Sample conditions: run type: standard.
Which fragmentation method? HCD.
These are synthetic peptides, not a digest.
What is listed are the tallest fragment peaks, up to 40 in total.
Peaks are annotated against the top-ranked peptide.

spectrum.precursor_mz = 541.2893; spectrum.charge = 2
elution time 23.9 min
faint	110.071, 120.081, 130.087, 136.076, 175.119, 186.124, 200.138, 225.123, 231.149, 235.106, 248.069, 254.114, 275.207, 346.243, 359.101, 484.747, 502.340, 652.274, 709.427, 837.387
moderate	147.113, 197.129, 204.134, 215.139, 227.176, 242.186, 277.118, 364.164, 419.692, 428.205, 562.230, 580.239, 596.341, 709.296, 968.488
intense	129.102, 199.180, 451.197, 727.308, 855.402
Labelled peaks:
- y1, 147.113
- y2, 204.134
- y3, 364.164
- y4, 451.197
- y5, 580.239
- y6, 727.308
- y7, 855.402
- y7 2+, 428.205
- y8, 968.488
- y8 2+, 484.747
- b2, 227.176
- b4, 502.340
- y1-H2O, 129.102
- y1-NH3, 130.087
- y2-H2O, 186.124
- y5-H2O, 562.230
- y6-H2O, 709.296
- y7-H2O, 837.387
- y7-NH3 2+, 419.692
- a2, 199.180
- internal LK, 242.186
- internal SC[Carbamidomethyl], 248.069
- internal FE, 277.118
- imm(F), 120.081
Sequence: LLKFESC[Carbamidomethyl]GK (confidence 99%)
Formula: C48H80N12O14S | Residues the ladder does not order: none